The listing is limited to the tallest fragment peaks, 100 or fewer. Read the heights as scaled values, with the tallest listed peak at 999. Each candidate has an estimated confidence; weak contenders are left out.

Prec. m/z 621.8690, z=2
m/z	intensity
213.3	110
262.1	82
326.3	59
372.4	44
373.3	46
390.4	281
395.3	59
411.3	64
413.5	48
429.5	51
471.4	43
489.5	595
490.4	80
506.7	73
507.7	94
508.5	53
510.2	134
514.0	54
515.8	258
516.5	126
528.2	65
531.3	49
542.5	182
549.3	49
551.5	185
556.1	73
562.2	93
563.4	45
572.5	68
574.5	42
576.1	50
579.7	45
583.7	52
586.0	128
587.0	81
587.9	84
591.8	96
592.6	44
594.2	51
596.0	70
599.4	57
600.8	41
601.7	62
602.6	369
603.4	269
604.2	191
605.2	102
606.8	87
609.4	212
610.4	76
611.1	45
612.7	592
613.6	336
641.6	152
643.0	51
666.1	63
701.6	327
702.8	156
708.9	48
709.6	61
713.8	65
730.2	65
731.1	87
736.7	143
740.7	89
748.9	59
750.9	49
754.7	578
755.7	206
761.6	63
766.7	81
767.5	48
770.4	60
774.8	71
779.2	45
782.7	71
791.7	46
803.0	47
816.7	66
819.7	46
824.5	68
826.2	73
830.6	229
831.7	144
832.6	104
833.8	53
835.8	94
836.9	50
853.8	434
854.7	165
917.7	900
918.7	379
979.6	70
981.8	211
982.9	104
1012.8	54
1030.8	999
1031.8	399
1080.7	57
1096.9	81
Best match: VLISEVLVQDK
Reliability: 99%
Chemical formula: C56H99N13O18
Error: +0.3 ppm
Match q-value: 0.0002
Annotated peaks: [(1030.8, "y9"), (917.7, "y8"), (489.5, "y4"), (612.7, "prec-H2O++"), (754.7, "b7"), (853.8, "b8"), (1031.8, "y9 13C"), (918.7, "y8 13C"), (602.6, "y5"), (701.6, "y6"), (390.4, "y3"), (830.6, "y7"), (981.8, "b9"), (755.7, "b7 13C"), (542.5, "b5"), (854.7, "b8 13C"), (702.8, "y6 13C"), (641.6, "b6"), (831.7, "y7 13C"), (736.7, "b7-H2O"), (213.3, "b2"), (982.9, "b9 13C"), (835.8, "b8-H2O"), (1096.9, "b10"), (490.4, "y4 13C"), (1012.8, "y9-H2O"), (836.9, "b8-H2O 13C"), (413.5, "b4"), (372.4, "y3-H2O")]

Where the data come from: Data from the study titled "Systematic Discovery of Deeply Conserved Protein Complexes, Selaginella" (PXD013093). Source species: Selaginella moellendorffii. Sample conditions: run type: fraction series; material: green tissue; extract: native protein extract, size exclusion chromatography; fraction: SEC fraction 03. Peptides were generated by digestion with trypsin. Which instrument? Orbitrap Fusion Lumos. Fragment tolerance: 0.5 m/z.